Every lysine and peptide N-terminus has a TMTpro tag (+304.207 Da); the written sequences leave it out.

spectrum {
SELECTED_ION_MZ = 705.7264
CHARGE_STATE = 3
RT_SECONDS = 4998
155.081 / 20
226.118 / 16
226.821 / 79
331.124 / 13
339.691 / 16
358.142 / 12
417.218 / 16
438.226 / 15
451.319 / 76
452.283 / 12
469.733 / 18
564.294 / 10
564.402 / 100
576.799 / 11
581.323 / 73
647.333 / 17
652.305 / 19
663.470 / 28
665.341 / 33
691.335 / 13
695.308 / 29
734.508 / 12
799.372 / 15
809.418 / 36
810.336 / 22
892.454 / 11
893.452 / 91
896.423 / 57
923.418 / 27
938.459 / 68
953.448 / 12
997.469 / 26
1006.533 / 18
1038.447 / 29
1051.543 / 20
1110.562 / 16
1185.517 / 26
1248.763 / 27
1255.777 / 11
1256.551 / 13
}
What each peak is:
564.402	y2
451.319	y1
581.323	b2
938.459	b5
809.418	b4
663.470	y3
1051.543	b6
331.124	internal TND
358.142	internal EPM
452.283	b1
734.508	y4
Ranked matches:
- FEPMELTNDAVIK 0.99
Mods: only the fixed ones; Formula: C83[13C]14H157N17[15N]4O28S; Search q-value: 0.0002; Measured neutral mass: 2114.157 Da; Order not shown by the fragments: P3-M4, T7-D9
Likely interfering peptide: DSGTIDIITPFAYENR/3 at m/z 706.03, with b3 564.294, y5 652.305, b4 665.341, y6 799.372, b6 893.452, y7 896.423, y8 997.469, b7 1006.533, y9 1110.562

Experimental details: The proteins were cleaved with trypsin. The data come from Orbitrap Fusion Lumos.